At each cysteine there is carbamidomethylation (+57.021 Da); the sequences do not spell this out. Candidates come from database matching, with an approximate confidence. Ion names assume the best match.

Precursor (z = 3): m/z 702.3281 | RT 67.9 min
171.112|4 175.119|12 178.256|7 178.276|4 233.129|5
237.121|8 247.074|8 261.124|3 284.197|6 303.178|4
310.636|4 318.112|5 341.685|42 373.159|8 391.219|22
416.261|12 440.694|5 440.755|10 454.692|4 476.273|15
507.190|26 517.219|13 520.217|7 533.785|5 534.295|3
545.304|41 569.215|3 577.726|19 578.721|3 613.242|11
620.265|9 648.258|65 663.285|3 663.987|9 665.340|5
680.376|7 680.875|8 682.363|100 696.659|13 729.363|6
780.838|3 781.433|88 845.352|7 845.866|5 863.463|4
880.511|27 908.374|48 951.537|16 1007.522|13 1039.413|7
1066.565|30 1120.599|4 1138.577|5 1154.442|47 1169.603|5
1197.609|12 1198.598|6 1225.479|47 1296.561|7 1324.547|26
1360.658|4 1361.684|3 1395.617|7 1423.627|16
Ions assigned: 175.12 (y1), 233.13 (int. PY-CO), 247.07 (int. MD), 261.12 (int. PY), 303.18 (y2), 318.11 (int. MDA), 341.69 (y5++), 373.16 (b6++), 391.22 (y6++), 416.26 (y3), 440.76 (y7++), 454.69 (b7++), 476.27 (y8++), 507.19 (int. PYMD), 517.22 (b4), 533.79 (y9++), 545.30 (y4), 569.22 (b9-NH3++), 577.73 (b9++), 613.24 (b10++), 620.27 (a5), 648.26 (b5), 663.99 (y16+++), 665.34 (y5-NH3), 682.36 (y5), 696.66 (precursor-NH3+++), 729.36 (y12++), 780.84 (b13++), 781.43 (y6), 908.37 (b7), 951.54 (y8), 1039.41 (b8), 1066.57 (y9), 1154.44 (b9), 1197.61 (y10), 1225.48 (b10), 1296.56 (a11), 1324.55 (b11), 1360.66 (y11), 1395.62 (a12), 1423.63 (b12)
Putative peptide: DRMNMPYMDAVVHEIQR, probability 0.99
Modifications: none
Chemical formula: C88H141N27O27S3
Error: -1.3 ppm
Bond coverage: 14 of 16
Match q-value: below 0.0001
Protein match: Cytochrome P450 2E1 (Cyp2e1, Q05421)
Protein positions: 343-359
Organism: Mus musculus
Neutral mass: 2103.962 Da
Order not fixed by the main ion series: R2-N4
Likely interfering peptide: VALIGSPVDLTYR, 2+, precursor 702.40. Ions: 171.11 (b2), 284.20 (b3), 863.46 (y7), 1007.52 (y9), 1120.60 (y10)

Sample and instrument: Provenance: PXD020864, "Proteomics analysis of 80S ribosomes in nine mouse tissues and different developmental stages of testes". Biological source: Mus musculus. Experimental condition: material: liver; time: adult; extract: 80S ribosome (monosome) proteins. Digestion: trypsin. Data were collected with HCD fragmentation on Orbitrap Fusion Lumos.